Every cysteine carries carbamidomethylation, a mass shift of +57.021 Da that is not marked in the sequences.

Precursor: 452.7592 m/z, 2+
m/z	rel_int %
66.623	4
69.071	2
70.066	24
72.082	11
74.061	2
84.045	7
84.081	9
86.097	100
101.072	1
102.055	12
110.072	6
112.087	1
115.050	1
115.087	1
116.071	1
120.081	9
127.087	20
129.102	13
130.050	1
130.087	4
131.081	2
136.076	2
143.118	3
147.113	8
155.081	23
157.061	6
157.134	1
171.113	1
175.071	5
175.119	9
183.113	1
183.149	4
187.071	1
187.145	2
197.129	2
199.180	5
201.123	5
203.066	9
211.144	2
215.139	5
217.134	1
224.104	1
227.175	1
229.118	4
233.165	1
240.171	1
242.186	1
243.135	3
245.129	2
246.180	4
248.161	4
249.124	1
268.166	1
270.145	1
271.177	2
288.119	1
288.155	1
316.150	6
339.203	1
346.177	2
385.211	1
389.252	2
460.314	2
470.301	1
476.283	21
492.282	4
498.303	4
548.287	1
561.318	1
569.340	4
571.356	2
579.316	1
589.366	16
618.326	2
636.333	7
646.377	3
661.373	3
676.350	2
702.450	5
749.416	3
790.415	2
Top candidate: SDLLSTLR
Match probability: 99%
Monoisotopic mass: 903.5025 Da
Mass error: +1.4 ppm
Share of listed intensity explained: 40%
Protein: RNA polymerase-associated protein RapA (MXAN_0737, Q1DEC0)
Order not fixed by the main ion series: S1-D2, T6-L7
Annotated peaks: 74.06 (Imm-T), 86.10 (Imm-L/I), 112.09 (Imm-R-NH3), 175.07 (a2), 175.12 (y1), 203.07 (b2), 271.18 (y2-NH3), 288.16 (a3), 316.15 (b3), 389.25 (y3), 476.28 (y4), 571.36 (y5-H2O), 589.37 (y5), 702.45 (y6)

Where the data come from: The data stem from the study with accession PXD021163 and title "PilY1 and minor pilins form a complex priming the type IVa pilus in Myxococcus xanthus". The sample was sourced from Myxococcus xanthus DK 1622. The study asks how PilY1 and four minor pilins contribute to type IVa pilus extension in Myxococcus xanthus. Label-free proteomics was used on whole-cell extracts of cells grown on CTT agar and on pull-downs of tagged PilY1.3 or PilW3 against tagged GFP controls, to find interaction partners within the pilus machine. Conditions of this sample: strain: DK1622 derivative. Peptides were generated by digestion with trypsin. Mass spectrometer: Q Exactive.